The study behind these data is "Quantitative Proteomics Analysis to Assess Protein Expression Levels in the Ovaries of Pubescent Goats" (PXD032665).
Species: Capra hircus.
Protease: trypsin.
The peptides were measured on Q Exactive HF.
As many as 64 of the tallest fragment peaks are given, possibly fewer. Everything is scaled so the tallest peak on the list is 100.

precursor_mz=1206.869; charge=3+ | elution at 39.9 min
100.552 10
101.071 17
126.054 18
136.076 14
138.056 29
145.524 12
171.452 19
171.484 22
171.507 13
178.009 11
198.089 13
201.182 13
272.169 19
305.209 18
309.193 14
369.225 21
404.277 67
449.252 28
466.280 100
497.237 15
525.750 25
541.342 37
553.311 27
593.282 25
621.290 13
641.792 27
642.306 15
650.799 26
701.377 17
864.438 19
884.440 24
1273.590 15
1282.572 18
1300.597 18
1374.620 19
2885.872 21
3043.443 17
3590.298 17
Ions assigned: y2 at 272.169 | y3 at 369.225 | y4 at 466.280 | y5 at 553.311 | y12 at 1374.620 | b1 at 404.277 | b2 at 541.342 | b3 at 701.377 | b4 at 864.438 | b5^2 at 497.237 | b6^2 at 525.750 | b8 at 1300.597 | b8^2 at 650.799 | y4-NH3 at 449.252 | b8-H2O at 1282.572 | b8-H2O^2 at 641.792 | Q immonium at 101.071 | Y immonium at 136.076
Sequences that fit:
1. (+304.21)-VHC(+57.02)YEGYSLQNDQNTMTC(+57.02)TESGWSPPPR (strong)
Modified residues: an iTRAQ 8-plex tag on the N-terminus, carbamidomethylation on C3 and carbamidomethylation on C18
Cleavages seen: 12 of 27
Protein's organism: Capra hircus